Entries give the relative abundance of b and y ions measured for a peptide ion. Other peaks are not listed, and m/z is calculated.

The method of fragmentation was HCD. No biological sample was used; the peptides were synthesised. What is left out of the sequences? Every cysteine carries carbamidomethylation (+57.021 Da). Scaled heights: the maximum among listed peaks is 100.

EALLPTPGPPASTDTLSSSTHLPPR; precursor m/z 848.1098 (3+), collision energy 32
175.1190 44 [y1]
201.0870 63 [b2]
272.1717 12 [y2]
310.1874 8 [y5++]
314.1711 85 [b3]
369.2245 52 [y3]
427.2551 14 [b4]
482.3085 11 [y4]
491.2592 4 [y9++]
524.3079 1 [b5]
598.3251 3 [y11++]
619.3674 5 [y5]
655.8386 2 [y12++]
706.3624 1 [y13++]
720.4152 3 [y6]
722.4083 1 [b7]
749.8784 4 [y14++]
833.9234 9 [y16++]
882.4498 50 [y17++]
894.4792 4 [y8]
910.9605 8 [y18++]
959.4869 100 [y19++]
973.5353 2 [b10]
981.5112 16 [y9]
1010.0107 4 [y20++]
1058.5371 2 [y21++]
1094.5953 1 [y10]
1115.0791 2 [y22++]
1195.6429 11 [y11]
1310.6699 10 [y12]
1411.7175 2 [y13]
1498.7496 8 [y14]
1569.7867 1 [y15]
1666.8395 2 [y16]
1763.8922 4 [y17]

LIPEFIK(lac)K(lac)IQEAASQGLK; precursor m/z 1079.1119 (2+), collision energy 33
147.1128 40 [y1]
227.1754 24 [b2]
260.1969 19 [y2]
317.2183 24 [y3]
532.3090 40 [y5]
603.3461 27 [y6]
674.3832 51 [y7]
803.4258 35 [y8]
931.4843 48 [y9]
966.0278 15 [y16++]
1044.5684 89 [y10]
1244.6844 100 [y11]
1444.8005 64 [y12]
1704.9530 16 [y14]

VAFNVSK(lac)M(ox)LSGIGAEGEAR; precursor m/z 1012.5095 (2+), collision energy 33
171.1128 17 [b2]
175.1190 37 [y1]
246.1561 38 [y2]
318.1812 16 [b3]
432.2201 66 [y4]
432.2242 66 [b4]
531.2925 17 [b5]
561.2627 19 [y5]
632.2998 13 [y6]
689.3213 96 [y7]
802.4053 17 [y8]
818.4407 8 [b7]
859.4268 65 [y9]
946.4589 100 [y10]
1059.5430 57 [y11]
1206.5784 36 [y12]
1406.6945 14 [y13]
1493.7264 50 [y14]
1592.7948 8 [y15]
1592.7988 8 [b15]

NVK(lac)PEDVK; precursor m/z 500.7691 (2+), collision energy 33
147.1128 24 [y1]
214.1186 18 [b2]
246.1812 40 [y2]
294.1554 1 [y5++]
361.2082 15 [y3]
394.2134 5 [y6++]
414.2347 24 [b3]
443.7477 1 [y7++]
490.2508 7 [y4]
587.3035 100 [y5]
755.3570 2 [b6]
787.4196 76 [y6]
886.4880 1 [y7]

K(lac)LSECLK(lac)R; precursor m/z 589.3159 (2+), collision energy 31
175.1190 76 [y1]
314.2074 100 [b2]
345.6600 2 [b5++]
375.2350 42 [y2]
389.1998 1 [y5++]
401.2395 57 [b3]
488.3191 25 [y3]
489.2579 1 [y7++]
530.2820 7 [b4]

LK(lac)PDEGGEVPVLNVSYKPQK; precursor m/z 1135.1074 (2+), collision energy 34
147.1128 4 [y1]
275.1714 8 [y2]
314.2074 43 [b2]
372.2242 66 [y3]
500.3191 19 [y4]
750.4145 17 [y6]
849.4828 10 [y7]
963.5258 21 [y8]
978.5073 18 [y18++]
1076.6099 16 [y9]
1272.7311 100 [y11]
1371.7994 13 [y12]
1500.8420 6 [y13]
1614.8850 7 [y15]
1743.9276 8 [y16]
1956.0073 15 [y18]

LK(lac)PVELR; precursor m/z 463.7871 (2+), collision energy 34
175.1190 8 [y1]
288.2030 16 [y2]
307.1870 6 [y5++]
314.2074 7 [b2]
376.7313 1 [b6++]
407.2451 3 [y6++]
411.2602 1 [b3]
417.2456 4 [y3]
516.3140 5 [y4]
613.3668 100 [y5]
813.4828 2 [y6]

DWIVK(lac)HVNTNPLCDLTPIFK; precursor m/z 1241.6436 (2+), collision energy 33
147.1128 12 [y1]
294.1812 62 [y2]
302.1135 67 [b2]
407.2653 5 [y3]
415.1976 52 [b3]
504.3181 100 [y4]
514.2660 19 [b4]
605.3657 18 [y5]
640.3251 4 [b10++]
688.8515 3 [b11++]
714.3821 15 [b5]
718.4498 10 [y6]
745.3936 4 [b12++]
833.4767 7 [y7]
851.4410 30 [b6]
950.5094 25 [b7]
985.0142 4 [y16++]
1064.5524 10 [b8]
1165.6000 7 [b9]
1279.6429 30 [b10]
1489.7798 7 [b12]

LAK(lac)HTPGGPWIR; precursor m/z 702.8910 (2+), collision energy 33
175.1190 24 [y1]
185.1284 2 [b2]
288.2030 74 [y2]
343.1927 3 [y6++]
385.2445 18 [b3]
442.2429 2 [y8++]
466.2534 1 [b9++]
510.7723 4 [y9++]
522.3035 9 [b4]
571.3351 2 [y4]
610.8304 7 [y10++]
623.3511 13 [b5]
628.3566 2 [y5]
646.3489 3 [y11++]
685.3780 8 [y6]
782.4308 100 [y7]
883.4785 42 [y8]
1020.5374 29 [y9]
1117.5789 1 [b10]
1220.6534 3 [y10]

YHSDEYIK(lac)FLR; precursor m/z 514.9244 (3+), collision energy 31
175.1190 72 [y1]
218.1394 7 [y3++]
288.2030 36 [y2]
301.1295 19 [b2]
318.1974 8 [y4++]
374.7394 5 [y5++]
388.1616 5 [b3]
435.2714 90 [y3]
454.6929 2 [b7++]
503.1885 10 [b4]
554.7509 5 [b8++]
632.2311 48 [b5]
635.3875 100 [y4]
748.4716 27 [y5]
795.2944 42 [b6]
908.3785 10 [b7]
911.5349 2 [y6]
1108.4945 1 [b8]

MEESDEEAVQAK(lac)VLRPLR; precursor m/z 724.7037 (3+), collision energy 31
175.1190 24 [y1]
261.0904 66 [b2]
288.2030 1 [y2]
385.2558 12 [y3]
390.1329 13 [b3]
477.1650 1 [b4]
477.3164 1 [y7++]
512.8349 2 [y8++]
576.8642 19 [y9++]
592.1919 1 [b5]
626.3984 21 [y10++]
661.9170 30 [y11++]
710.3008 1 [b12++]
721.2345 1 [b6]
726.4383 35 [y12++]
753.5094 1 [y6]
790.9596 42 [y13++]
848.4730 42 [y14++]
891.9891 72 [y15++]
921.3142 1 [b8]
956.5104 100 [y16++]
1020.3826 2 [b9]
1021.0317 28 [y17++]
1024.6626 1 [y8]
1152.7212 1 [y9]